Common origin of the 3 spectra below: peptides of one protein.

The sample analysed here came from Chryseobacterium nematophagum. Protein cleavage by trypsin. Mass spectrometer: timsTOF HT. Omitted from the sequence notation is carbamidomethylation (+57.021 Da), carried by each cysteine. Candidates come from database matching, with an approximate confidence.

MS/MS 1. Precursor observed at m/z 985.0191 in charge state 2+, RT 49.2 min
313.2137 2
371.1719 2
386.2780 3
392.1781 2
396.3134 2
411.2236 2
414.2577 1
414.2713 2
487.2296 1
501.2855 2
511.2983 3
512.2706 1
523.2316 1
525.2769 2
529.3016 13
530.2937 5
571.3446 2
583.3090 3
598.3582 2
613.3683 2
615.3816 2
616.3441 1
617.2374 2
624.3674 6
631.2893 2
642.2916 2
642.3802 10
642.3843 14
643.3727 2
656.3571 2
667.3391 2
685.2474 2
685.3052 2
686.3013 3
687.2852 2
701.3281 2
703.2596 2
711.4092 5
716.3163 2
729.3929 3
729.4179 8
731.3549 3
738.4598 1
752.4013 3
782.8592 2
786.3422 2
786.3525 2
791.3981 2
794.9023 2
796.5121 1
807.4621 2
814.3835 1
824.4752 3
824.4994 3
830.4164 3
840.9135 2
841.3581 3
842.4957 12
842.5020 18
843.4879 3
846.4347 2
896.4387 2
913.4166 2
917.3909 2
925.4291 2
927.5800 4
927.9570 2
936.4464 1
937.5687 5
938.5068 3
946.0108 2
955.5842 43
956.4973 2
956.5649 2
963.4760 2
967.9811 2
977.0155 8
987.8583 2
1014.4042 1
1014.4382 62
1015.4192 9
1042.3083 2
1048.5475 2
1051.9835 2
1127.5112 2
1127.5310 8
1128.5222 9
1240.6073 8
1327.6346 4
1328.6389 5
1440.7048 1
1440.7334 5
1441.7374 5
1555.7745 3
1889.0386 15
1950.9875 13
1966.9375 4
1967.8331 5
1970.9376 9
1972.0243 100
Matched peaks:
a4	386.2780
b4	414.2713
b5-NH3	512.2706
y5	525.2769
b5	529.3016
b6-H2O	624.3674
b6	642.3802
y6	685.3052
b7-H2O	711.4092
b7	729.4179
y7	786.3422
b15++	794.9023
b8-H2O	824.4994
b8	842.4957
y8	917.3909
b9-H2O	937.5687
b9	955.5842
y9	1014.4382
y10	1127.5310
y11	1240.6073
y12	1327.6346
y12 isotope	1328.6389
y13	1440.7334
y13 isotope	1441.7374
y14	1555.7745
Best candidate: KATIDLSIIPMTCGSSFK
Confidence in the match: 99%
Could also be: none found

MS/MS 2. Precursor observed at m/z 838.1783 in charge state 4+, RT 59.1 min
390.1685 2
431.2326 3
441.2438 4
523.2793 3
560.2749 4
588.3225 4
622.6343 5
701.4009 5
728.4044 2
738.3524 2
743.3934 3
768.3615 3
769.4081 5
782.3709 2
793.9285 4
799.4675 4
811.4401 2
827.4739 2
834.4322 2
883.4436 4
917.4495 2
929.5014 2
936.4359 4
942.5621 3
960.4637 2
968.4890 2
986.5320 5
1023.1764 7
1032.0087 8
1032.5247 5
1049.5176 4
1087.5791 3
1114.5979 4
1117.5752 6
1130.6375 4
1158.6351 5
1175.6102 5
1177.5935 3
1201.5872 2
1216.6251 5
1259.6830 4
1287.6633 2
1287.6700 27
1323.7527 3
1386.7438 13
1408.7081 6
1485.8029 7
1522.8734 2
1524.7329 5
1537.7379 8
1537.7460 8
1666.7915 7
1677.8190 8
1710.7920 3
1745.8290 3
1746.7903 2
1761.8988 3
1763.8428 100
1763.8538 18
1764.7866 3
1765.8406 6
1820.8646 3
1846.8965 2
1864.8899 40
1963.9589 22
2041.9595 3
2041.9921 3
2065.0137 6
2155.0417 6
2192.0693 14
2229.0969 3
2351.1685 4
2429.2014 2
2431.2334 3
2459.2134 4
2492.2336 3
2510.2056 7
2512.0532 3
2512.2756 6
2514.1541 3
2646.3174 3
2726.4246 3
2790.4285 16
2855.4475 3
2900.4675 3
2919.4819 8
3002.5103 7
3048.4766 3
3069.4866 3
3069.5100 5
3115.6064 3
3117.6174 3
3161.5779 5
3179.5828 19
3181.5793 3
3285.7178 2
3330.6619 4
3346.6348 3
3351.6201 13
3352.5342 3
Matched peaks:
internal-IM(ox)E	390.1685
b4	431.2326
b9++	523.2793
b5	560.2749
internal-PIM(ox)KLE	728.4044
b14++	793.9285
b8	917.4495
y8	942.5621
y18++	1032.0087
y10	1114.5979
a10	1130.6375
b10	1158.6351
a11	1259.6830
b11	1287.6700
b12	1386.7438
y12	1408.7081
b13	1485.8029
y26-H2O++	1524.7329
y13	1537.7460
y14	1666.7915
y15-H2O	1745.8290
y15	1763.8428
y16-H2O	1846.8965
y16	1864.8899
y17	1963.9589
y19	2192.0693
y24-CH4SO	2726.4246
y24	2790.4285
y25	2919.4819
y26-CH4SO	3002.5103
y26-H2O	3048.4766
y27-CH4SO	3115.6064
y27-H2O	3161.5779
y27	3179.5828
Best candidate: AVIM(ox)EPIM(ox)KLEVVTPEEYMGDIVGDLNRR
Confidence in the match: 99%
Could also be: none found

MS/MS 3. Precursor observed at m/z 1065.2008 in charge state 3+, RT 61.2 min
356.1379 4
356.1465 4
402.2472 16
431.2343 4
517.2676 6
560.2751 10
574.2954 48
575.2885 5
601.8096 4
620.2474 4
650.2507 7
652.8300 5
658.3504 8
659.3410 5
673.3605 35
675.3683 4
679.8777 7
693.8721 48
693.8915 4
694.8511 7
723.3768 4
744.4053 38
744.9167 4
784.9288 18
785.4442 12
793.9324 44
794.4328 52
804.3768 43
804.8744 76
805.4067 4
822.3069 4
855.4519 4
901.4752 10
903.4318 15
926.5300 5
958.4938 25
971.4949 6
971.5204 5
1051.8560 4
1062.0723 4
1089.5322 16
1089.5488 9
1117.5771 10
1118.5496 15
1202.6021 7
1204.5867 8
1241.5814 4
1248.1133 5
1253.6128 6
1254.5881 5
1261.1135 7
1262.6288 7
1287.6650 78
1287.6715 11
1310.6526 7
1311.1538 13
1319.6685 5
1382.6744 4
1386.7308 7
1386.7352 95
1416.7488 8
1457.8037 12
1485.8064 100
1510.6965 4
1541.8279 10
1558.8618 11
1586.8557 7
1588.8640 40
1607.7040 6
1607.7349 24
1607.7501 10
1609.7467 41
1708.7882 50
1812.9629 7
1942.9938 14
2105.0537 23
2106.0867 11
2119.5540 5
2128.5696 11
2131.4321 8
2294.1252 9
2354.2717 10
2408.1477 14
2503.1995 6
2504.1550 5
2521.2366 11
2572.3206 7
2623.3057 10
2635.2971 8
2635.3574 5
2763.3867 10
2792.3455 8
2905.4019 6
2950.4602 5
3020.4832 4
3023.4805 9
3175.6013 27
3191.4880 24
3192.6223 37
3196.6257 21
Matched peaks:
internal-PEE	356.1465
y3	402.2472
b4	431.2343
y4	517.2676
b5	560.2751
y5	574.2954
internal-PEEYM	650.2507
y6	673.3605
b12++	693.8721
b14-H2O++	784.9288
b14++	793.9324
b14++ isotope	794.4328
y14++	804.3768
y14++ isotope	804.8744
y8	901.4752
y9	958.4938
b17++	971.4949
y10	1089.5322
b19++	1118.5496
b21++	1204.5867
b22++	1261.1135
b11	1287.6715
b23++	1310.6526
b23++ isotope	1311.1538
b12	1386.7352
a13	1457.8037
b13	1485.8064
y13	1510.6965
a14	1558.8618
b14	1586.8557
y14	1607.7349
y15	1708.7882
b16	1812.9629
b18	2105.0537
b21	2408.1477
b22-H2O	2503.1995
b22	2521.2366
y24	2763.3867
b25	2792.3455
b26	2905.4019
y26	3023.4805
Best candidate: AVIM(ox)EPIM(ox)KLEVVTPEEYMGDIVGDLNR
Confidence in the match: 99%
Could also be: none found

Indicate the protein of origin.
Elongation factor G (fusA, A0A3M7LG00).

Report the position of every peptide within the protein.
KATIDLSIIPMTCGSSFK (259-276), AVIMEPIMKLEVVTPEEYMGDIVGDLNR (611-638), AVIMEPIMKLEVVTPEEYMGDIVGDLNRR (611-639).

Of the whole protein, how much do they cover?
Of the 705 residues in the protein, the peptides cover 47, or 7%.